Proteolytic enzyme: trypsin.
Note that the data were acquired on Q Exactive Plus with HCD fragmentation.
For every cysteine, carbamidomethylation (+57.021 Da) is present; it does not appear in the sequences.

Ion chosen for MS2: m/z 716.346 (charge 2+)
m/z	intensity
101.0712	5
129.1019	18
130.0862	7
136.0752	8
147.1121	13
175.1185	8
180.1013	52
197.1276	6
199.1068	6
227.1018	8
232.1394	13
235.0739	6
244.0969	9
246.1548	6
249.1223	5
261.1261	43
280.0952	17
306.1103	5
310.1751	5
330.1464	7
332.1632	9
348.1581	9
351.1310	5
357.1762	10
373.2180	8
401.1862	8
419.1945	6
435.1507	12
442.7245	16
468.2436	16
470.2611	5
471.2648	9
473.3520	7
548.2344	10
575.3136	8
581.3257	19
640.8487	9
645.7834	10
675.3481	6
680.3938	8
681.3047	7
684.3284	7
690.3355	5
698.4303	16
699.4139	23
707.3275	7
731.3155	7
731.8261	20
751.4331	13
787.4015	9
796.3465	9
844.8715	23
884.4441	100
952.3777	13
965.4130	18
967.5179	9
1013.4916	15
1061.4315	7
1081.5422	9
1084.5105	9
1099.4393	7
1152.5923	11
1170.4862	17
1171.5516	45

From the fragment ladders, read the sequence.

Precursor (2+) at m/z 716.346: neutral mass 1430.677 Da.

Take water plus a proton (19.018) as the start and read the y series from the C-terminus:
y1 175.1185: +156.1007 = R
y2 246.1548: +71.0363 = A
y? 575.3136: +329.1588 = a stretch that the mass alone does not identify
y? 690.3355: +115.0219 = D
y? 787.4015: +97.0660 = P
y? 884.4441: +97.0426 = P
y? 1013.4916: +129.0475 = E
y? 1084.5105: +71.0189 = A
y? 1171.5516: +87.0411 = S
Going from the last y ion to the whole peptide (MH+): 260.13 = a gap that may be F + L/I, or L/I + M(+15.99), or P + Y (this step gives no order)

b ladder, read from the N-terminal end, beginning with a proton (1.007):
b2 261.1261: +260.1188 = a gap that may be L/I + M(+15.99), or P + Y (this step gives no order)
b3 348.1581: +87.0320 = S
b4 419.1945: +71.0364 = A
b5 548.2344: +129.0399 = E

These steps get as far as <gap 260.1188>SAEPPD<gap 329.1588>AR, leaving the gaps open.

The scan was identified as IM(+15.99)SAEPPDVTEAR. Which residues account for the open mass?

260.1188: IM(+15.99), 260.119 by calculation
329.1588: VTE, 329.159 by calculation
Calculated mass 1430.671 Da; observed 1430.677 Da.

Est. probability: 0.99
Fragment assignments:
175.12	y1
246.15	y2
575.31	y5
690.34	y6
787.40	y7
884.44	y8
442.72	y8 2+
1013.49	y9
1084.51	y10
1171.55	y11
261.13	b2
348.16	b3
419.19	b4
548.23	b5
197.13	b2-CH4SO
330.15	b3-H2O
401.19	b4-H2O
707.33	prec-H2O 2+
306.11	int(M(+15.99)SA)
435.15	int(M(+15.99)SAE)